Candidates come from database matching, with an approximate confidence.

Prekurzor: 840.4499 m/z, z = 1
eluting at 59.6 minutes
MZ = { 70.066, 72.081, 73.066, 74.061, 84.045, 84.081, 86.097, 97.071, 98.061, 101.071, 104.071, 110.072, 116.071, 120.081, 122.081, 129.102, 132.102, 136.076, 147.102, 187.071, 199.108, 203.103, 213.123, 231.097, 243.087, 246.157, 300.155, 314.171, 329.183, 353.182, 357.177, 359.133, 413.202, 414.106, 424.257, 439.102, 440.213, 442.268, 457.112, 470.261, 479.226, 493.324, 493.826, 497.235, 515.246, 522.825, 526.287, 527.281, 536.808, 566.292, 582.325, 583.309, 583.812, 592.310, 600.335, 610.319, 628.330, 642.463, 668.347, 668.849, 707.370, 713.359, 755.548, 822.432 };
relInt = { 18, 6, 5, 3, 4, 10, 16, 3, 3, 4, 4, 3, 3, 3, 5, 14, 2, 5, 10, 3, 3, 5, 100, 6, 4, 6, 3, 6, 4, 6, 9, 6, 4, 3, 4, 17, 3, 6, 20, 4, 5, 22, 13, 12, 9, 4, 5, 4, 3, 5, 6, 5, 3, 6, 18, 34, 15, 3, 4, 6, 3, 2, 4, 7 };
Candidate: GEIGIGTPP
P(correct): 50%
Runners-up: GEIGLGTPP (50%)
Peak labels under the best match:
y2 213.123
b7-H2O 610.319
imm(P) 70.066
a7 600.335
imm(L/I) 86.097
b7 628.330
b4 357.177
parent-H2O 822.432
y3 314.171
a5 442.268
y4-H2O 353.182
imm(E-H2O) 84.045
b5 470.261
a4 329.183
b6 527.281
b3 300.155
y1 116.071
y1-H2O 98.061
b2 187.071
b8-H2O 707.370
imm(T) 74.061
internal TP 199.108

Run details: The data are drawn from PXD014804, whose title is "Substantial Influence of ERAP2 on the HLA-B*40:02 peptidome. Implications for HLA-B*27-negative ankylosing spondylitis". The sample was prepared from Homo sapiens. Sample conditions: strain: HMy2.C1R transfected with HLA-B*40:02; material: B lymphoblastoid cells; extract: HLA class I-bound peptides (W6/32 immunoaffinity, acid elution). Protease: none. Spectra were acquired by HCD fragmentation; the instrument was Q Exactive.